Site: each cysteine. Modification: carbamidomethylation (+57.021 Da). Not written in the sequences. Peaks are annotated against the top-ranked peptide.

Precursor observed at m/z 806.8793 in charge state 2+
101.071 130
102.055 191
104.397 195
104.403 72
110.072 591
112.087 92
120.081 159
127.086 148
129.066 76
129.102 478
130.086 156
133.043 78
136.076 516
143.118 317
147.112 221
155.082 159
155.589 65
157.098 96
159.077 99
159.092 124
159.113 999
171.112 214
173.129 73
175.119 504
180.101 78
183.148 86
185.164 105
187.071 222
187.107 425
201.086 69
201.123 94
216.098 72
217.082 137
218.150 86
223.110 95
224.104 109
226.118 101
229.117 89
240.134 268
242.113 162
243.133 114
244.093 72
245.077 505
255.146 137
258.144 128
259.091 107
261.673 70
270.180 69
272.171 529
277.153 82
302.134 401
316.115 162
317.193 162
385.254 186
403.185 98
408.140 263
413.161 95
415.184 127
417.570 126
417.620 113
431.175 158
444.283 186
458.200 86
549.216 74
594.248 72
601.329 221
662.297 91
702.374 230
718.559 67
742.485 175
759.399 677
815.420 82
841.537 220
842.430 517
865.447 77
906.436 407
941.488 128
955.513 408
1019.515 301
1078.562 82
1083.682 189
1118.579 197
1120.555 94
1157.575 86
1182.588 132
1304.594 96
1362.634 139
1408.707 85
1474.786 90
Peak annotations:
y1	175.119
y2	272.171
y3	385.254
y5	601.329
y6	702.374
y7	759.399
y8	906.436
y9	1019.515
y10	1182.588
b2	187.107
b3	302.134
b4	431.175
y2-NH3	255.146
y8-CH4SO	842.430
y9-CH4SO	955.513
y10-CH4SO	1118.579
b4-H2O	413.161
a2	159.113
DEY internal	408.140
imm(E)	102.055
imm(R-NH3)	112.087
imm(Y)	136.076
Hits:
- SVDEYLM(+15.99)GTSELPR	confident
Chemical formula: C68H109N17O26S
Bond coverage: 11 of 13
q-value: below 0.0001
Source protein: Glutamate synthase [NADPH] small chain (BB4841, A0A0H3LRU8)
Measured neutral mass: 1611.744 Da
Order not shown by the fragments: S1-V2, S10-E11
Likely co-fragmented peptide: VGEEIEIVGIKPTVK, 2+, precursor 805.97. Ions: y1 147.112, b2 157.098, b4 415.184, y4 444.283, y7 742.485, y10 1083.682

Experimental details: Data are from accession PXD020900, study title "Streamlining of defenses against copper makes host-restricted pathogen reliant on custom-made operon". Organism(s): Bordetella bronchiseptica. Sample details: material: cells; medium: Stainer-Scholte medium. Digestion was done with trypsin. MS used: Q Exactive.